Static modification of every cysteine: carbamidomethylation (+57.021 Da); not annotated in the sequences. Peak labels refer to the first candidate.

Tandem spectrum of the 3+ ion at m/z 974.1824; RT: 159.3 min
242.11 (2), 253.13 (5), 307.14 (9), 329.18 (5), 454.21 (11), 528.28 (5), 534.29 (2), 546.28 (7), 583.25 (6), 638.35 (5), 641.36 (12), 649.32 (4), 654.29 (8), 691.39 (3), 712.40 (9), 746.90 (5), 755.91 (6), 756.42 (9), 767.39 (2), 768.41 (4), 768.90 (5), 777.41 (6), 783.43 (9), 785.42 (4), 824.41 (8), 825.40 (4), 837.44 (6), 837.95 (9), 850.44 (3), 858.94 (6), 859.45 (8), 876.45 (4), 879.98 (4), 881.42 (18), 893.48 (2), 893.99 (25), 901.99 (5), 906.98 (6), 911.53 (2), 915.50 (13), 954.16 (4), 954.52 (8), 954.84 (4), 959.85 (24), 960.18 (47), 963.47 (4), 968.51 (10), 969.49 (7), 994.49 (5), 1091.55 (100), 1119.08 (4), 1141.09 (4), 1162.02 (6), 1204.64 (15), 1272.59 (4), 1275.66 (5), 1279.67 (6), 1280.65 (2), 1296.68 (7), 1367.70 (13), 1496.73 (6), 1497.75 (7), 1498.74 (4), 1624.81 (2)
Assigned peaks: y2 = 307.14 | y3 = 454.21 | y4 = 583.25 | y5 = 654.29 | y7 = 824.41 | y8 = 881.42 | y9 = 994.49 | y10 = 1091.55 | y10²⁺ = 546.28 | y11 = 1204.64 | y12 = 1367.70 | y13 = 1496.73 | y23²⁺ = 1296.68 | b3 = 329.18 | b5 = 528.28 | b6 = 641.36 | b7 = 712.40 | b8 = 783.43 | b9 = 911.53 | b14²⁺ = 777.41 | b15²⁺ = 858.94 | b16²⁺ = 915.50 | b14-H2O²⁺ = 768.41 | b14-NH3²⁺ = 768.90 | b15-NH3²⁺ = 850.44 | b16-NH3²⁺ = 906.98 | prec-NH3³⁺ = 968.51 | b15²⁺ isotope = 859.45
Candidates, best first:
1) KAEAQIAAKNLDK[Carbamyl]EYLPIGGLAEFCK [possible]
2) KAEAQIAAK[Carbamyl]NLDKEYLPIGGLAEFCK [unlikely]
Taxon: Homo sapiens; Observed mass: 2919.525 Da

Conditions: Organism(s): Homo sapiens. Experimental condition: strain: LoVo. Digestion protease: trypsin. Method used for fragmentation: HCD.